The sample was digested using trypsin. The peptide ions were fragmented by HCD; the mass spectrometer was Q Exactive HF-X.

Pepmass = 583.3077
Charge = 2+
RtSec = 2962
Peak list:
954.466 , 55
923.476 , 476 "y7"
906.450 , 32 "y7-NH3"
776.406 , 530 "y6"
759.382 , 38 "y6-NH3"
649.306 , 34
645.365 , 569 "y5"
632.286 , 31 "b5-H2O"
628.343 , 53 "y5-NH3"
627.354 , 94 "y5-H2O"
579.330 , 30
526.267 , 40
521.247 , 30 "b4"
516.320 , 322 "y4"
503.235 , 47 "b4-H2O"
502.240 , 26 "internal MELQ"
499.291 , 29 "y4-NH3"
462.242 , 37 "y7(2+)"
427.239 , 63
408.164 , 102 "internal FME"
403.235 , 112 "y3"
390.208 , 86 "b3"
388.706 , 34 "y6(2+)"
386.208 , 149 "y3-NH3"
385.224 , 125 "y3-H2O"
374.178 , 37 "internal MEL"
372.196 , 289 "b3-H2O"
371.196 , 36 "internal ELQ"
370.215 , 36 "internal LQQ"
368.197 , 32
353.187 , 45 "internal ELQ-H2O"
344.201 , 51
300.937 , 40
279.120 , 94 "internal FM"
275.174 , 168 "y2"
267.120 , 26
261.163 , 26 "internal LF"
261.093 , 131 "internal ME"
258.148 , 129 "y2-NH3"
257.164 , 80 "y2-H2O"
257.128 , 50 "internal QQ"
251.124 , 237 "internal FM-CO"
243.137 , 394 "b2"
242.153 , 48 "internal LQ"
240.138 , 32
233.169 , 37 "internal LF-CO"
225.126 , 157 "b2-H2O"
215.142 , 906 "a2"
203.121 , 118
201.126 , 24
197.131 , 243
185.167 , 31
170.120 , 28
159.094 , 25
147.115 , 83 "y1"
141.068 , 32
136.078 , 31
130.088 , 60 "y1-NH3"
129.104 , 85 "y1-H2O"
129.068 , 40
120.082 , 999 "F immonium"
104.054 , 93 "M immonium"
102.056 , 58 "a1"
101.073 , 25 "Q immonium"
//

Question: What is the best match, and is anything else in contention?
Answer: ELFMELQQK (99%)

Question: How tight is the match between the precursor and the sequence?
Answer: Calculation gives m/z 583.2997, hence an error of +13.7 ppm.